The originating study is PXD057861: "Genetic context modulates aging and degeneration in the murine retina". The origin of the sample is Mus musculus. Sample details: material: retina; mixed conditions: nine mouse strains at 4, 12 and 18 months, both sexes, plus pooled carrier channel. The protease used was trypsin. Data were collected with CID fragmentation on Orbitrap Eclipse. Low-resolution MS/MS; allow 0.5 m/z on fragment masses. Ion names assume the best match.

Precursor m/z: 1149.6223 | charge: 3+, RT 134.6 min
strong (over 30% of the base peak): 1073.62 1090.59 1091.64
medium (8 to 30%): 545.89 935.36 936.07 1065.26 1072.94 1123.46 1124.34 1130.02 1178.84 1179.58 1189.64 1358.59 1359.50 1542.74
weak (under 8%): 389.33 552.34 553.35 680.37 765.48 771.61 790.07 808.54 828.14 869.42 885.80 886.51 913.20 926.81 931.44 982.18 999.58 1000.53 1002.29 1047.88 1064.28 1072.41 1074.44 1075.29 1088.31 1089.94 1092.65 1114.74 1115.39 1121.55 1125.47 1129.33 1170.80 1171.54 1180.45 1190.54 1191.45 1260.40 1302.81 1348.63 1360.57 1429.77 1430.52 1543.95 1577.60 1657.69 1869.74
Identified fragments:
552.34	y2 +TK(+304.21)
765.48	y5 +GGV
1090.59	y8 +PID
545.89	y8++
1189.64	y9 +V
1302.81	y10 +L
869.42	b5
1358.59	b10
1429.77	b11 +A
1542.74	b12 +L
935.36	b15++ +NNV
999.58	b16++ +Q
1072.94	b17++ +F
1179.58	b19++ +LV
1130.02	b18++ or y19++
1091.64	y8 isotope
1190.54	y9 isotope
1359.50	b10 isotope
Best hit: (+304.21)-YNTDAMSTAVALNNVQFLVPIDGGVTK(+304.21), 0.99
Modified residues: a TMTpro tag on the N-terminus and a TMTpro tag on K27
Chemical formula: C141[13C]14H250N34[15N]4O47S
Error: +1.1 ppm
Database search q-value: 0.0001
Protein: SH3-containing GRB2-like protein 3-interacting protein 1 (Sgip1, Q8VD37)
Position in protein: 687-713
Organism: Mus musculus
Measured neutral mass: 3445.845 Da
Order not fixed by the main ion series: Y1-A5, M6-V10, N13-V15, P20-D22, G23-V25, T26-K27